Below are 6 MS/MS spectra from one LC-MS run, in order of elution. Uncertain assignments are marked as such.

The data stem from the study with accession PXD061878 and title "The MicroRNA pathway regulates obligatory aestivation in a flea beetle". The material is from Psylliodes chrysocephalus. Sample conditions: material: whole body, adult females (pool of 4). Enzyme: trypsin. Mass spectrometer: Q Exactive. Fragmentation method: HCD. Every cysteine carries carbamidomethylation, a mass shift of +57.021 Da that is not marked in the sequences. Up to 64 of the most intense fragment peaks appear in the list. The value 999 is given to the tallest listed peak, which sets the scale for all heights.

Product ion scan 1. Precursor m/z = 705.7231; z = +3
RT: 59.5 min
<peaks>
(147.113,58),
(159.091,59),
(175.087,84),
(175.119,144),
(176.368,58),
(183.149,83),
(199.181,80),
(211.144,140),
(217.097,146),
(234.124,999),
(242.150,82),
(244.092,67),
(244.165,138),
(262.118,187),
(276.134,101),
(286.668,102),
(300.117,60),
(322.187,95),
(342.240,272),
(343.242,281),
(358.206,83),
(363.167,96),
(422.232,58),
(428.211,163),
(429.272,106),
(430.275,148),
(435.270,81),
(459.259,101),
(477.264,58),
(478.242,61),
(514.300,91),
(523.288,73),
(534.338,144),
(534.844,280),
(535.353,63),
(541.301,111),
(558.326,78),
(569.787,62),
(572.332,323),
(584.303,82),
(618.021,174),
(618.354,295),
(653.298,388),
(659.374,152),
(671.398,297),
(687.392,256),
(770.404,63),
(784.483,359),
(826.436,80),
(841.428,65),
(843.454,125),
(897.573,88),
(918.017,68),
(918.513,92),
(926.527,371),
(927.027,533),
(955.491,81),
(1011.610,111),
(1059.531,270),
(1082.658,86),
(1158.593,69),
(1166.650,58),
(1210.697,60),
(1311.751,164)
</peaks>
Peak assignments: 234.124 a2 | 927.027 y16^2+ M+1 | 926.527 y16^2+ | 784.483 y6 | 572.332 y4 | 671.398 y5 | 618.354 y16^3+ M+1 | 262.118 b2 | 618.021 y16^3+ | 1311.751 y11 | 428.211 int PSDK | 175.119 y1 | 1011.610 y8 | 541.301 int PSDKI | 286.668 y4^2+ | 322.187 y2 | 918.513 y16-NH3^2+ M+1 | 897.573 y7 | 435.270 y3 | 918.017 y16-NH3^2+ | 300.117 int PSD | 1210.697 y10
Best hit: NFPSDKITQANILVHIFR picked at isotope +2 (prob. 0.99)
Modifications: none; Observed mass: 2114.147 Da (M+2 peak); Residues whose order the peaks leave open: N1-F2, P3-I7, Q9-A10

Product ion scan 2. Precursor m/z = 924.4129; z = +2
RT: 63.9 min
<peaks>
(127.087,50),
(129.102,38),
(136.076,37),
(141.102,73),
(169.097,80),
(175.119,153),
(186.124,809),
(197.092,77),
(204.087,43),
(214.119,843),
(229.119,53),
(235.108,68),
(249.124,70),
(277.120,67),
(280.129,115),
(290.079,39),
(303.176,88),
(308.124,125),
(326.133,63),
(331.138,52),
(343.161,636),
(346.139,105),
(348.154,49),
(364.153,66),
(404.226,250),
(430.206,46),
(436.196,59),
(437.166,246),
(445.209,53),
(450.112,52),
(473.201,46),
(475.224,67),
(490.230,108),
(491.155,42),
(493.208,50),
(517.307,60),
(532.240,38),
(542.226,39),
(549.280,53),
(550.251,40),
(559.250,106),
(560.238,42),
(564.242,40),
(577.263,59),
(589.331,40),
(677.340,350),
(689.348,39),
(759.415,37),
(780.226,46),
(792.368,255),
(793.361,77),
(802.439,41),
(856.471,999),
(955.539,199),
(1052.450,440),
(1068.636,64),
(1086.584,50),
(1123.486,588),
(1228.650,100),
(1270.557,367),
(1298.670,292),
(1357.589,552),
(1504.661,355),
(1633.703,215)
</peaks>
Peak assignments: 214.119 b2 | 186.124 a2 | 343.161 b3 | 1123.486 y9 | 1357.589 y11 | 1052.450 y8 | 1270.557 y10 | 1504.661 y12 | 677.340 y5 | 792.368 y6 | 404.226 y3 | 1633.703 y13 | 175.119 y1 | 490.230 b4 | 559.250 b5-H2O | 346.139 int EFS-H2O | 303.176 y2 | 197.092 b2-NH3 | 249.124 int EF-CO | 235.108 int FS | 277.120 int EF | 364.153 int EFS | 326.133 b3-NH3 | 517.307 y4 | 577.263 b5 | 229.119 int VE | 348.154 int FAE | 473.201 b4-NH3 | 560.238 b5-NH3
Best hit: NVEFSFAEMDCITQR picked at isotope +1 (prob. 0.99)
Modifications: only the fixed ones; Observed mass: 1846.811 Da (M+1 peak); Residues whose order the peaks leave open: N1-V2, E8-M9

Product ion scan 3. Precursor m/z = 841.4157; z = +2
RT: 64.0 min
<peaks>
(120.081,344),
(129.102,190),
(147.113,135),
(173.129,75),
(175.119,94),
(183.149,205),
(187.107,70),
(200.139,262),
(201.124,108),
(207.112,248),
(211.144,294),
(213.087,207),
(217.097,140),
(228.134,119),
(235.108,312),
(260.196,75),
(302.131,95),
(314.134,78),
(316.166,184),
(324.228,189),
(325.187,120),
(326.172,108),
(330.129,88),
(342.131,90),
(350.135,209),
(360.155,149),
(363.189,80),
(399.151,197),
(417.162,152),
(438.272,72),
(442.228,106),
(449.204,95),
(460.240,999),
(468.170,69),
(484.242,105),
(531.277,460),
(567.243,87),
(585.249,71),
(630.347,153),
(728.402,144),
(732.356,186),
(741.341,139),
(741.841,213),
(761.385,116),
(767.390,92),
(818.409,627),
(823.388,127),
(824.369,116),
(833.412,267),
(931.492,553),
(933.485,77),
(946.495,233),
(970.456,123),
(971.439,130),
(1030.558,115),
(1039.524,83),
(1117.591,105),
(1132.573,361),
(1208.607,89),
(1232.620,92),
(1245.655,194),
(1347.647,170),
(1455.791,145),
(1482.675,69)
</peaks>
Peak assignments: 460.240 y4 | 818.409 y8 | 931.492 y9 | 531.277 y5 | 120.081 imm F | 235.108 b2 | 207.112 a2 | 129.102 y1-H2O | 316.166 b3-H2O | 1347.647 y13 | 630.347 y6 | 417.162 int SVDD | 217.097 b2-H2O | 147.113 y1 | 761.385 y7 | 1030.558 y10 | 442.228 y4-H2O | 1117.591 y11 | 449.204 b4 | 1232.620 y12 | 330.129 int VDD | 363.189 y3 | 314.134 int PSE | 187.107 int SV
Best hit: FSVDDSVIGMVAPSEK picked at isotope +1 (prob. 0.99)
Modifications: none; Observed mass: 1680.817 Da (M+1 peak); Residues whose order the peaks leave open: F1-S2, S14-E15

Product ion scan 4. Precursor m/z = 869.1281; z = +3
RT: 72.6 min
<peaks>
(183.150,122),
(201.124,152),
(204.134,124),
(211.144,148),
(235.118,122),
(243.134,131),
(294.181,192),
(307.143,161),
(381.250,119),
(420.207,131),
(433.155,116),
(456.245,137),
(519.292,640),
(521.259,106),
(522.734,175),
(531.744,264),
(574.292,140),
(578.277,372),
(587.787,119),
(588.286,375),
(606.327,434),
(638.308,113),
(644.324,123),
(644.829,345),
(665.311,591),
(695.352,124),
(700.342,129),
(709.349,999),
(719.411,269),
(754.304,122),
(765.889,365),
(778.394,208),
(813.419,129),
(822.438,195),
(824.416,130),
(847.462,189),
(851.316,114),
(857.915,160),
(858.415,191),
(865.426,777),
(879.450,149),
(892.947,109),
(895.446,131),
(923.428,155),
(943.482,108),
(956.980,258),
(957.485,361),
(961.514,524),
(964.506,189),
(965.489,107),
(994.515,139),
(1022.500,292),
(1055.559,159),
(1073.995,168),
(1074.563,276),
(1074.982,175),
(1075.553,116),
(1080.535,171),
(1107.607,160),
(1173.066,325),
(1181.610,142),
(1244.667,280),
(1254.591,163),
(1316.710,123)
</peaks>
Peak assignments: 709.349 b13^2+ | 519.292 y4 | 961.514 y8 | 606.327 y5 | 588.286 b11^2+ | 765.889 b14^2+ | 644.829 b12^2+ | 719.411 y6 | 531.744 b10^2+ | 822.438 b15^2+ | 294.181 y2 | 847.462 y7 | 522.734 b10-H2O^2+ | 879.450 b16^2+ | 700.342 b13-H2O^2+ | 813.419 b15-H2O^2+ | 1316.710 y11 | 943.482 b17^2+
Best hit: AATPSHLCHSLIELLNQISPQFK picked at isotope +1 (prob. 0.99)
Modifications: only the fixed ones; Observed mass: 2604.362 Da (M+1 peak); Residues whose order the peaks leave open: A1-S10, P20-Q21, F22-K23

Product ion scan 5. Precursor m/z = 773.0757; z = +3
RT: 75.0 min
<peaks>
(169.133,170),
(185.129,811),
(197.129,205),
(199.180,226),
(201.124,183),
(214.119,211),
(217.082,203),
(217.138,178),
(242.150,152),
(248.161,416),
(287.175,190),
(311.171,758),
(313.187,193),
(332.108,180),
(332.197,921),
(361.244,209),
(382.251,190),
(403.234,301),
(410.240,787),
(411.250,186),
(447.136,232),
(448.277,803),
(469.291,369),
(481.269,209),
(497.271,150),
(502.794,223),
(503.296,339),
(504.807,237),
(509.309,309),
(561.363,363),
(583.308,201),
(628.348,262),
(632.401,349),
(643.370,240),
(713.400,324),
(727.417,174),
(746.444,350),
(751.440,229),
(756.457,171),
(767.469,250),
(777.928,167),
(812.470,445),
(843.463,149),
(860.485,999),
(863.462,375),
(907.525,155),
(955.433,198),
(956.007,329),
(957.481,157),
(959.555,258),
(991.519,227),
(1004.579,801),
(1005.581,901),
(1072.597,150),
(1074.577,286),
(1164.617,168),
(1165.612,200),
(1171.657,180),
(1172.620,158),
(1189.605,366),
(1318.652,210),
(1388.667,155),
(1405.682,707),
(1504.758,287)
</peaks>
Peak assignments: 860.485 y8 | 332.197 b3 | 185.129 b2 | 448.277 y4 | 410.240 int PVNV | 311.171 int PVN | 1405.682 y13 | 812.470 b8 | 248.161 y2 | 1189.605 y11 | 561.363 y5 | 746.444 y7 | 632.401 y6 | 713.400 b7 | 509.309 int PVNVV | 403.234 b4 | 1504.758 y14 | 1074.577 y10 | 959.555 y9 | 447.136 int SEDD | 214.119 int VN | 1318.652 y12 | 361.244 y3 | 197.129 int PV | 217.082 int SE | 313.187 int VNV | 201.124 int LS | 332.108 int SED | 169.133 int PV-CO | 1388.667 y13-NH3 | 843.463 y8-NH3
Best hit: AIFAPVNVVSEDDVNNALSLTK picked at isotope +1 (prob. 0.99)
Modifications: none; Observed mass: 2316.205 Da (M+1 peak); Residues whose order the peaks leave open: A1-I2, P5-N7, T21-K22

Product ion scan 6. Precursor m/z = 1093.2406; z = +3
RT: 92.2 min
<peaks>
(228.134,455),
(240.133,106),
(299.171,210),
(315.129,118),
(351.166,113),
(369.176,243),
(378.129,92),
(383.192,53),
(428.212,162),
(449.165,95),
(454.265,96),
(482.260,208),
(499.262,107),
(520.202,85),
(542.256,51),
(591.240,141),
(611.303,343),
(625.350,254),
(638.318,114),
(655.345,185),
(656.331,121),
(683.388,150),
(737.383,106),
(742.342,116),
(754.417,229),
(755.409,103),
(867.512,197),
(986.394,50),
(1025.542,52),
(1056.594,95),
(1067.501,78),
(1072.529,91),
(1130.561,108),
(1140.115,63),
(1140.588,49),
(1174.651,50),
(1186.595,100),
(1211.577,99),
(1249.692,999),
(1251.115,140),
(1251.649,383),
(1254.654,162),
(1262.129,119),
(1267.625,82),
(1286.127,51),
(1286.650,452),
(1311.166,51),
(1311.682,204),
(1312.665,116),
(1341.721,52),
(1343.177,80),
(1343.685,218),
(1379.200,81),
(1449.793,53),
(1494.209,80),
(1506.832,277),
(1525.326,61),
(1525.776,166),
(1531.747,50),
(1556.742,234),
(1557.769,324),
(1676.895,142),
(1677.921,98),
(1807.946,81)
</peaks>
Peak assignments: 1249.692 y12 | 228.134 b2 | 1506.832 y15 | 625.350 y12^2+ | 754.417 b7 | 299.171 b3 | 867.512 y8 | 655.345 b6 | 428.212 b4 | 683.388 y6 | 315.129 int AEN | 638.318 b6-NH3 | 499.262 y4 | 737.383 b7-NH3 | 1807.946 y18 | 383.192 int PDAV | 1449.793 y14 | 542.256 b5 | 1311.166 y26^2+
Best hit: NIAENLVEDGATLQMGIGSIPDAVLAALTNHK picked at isotope +2 (prob. 0.50); or NIAENLVEDGATLQ[Deamidated]MGIGSIPDAVLAALTNHK picked at isotope +1 (prob. 0.40)
Observed mass: 3276.700 Da (M+2 peak)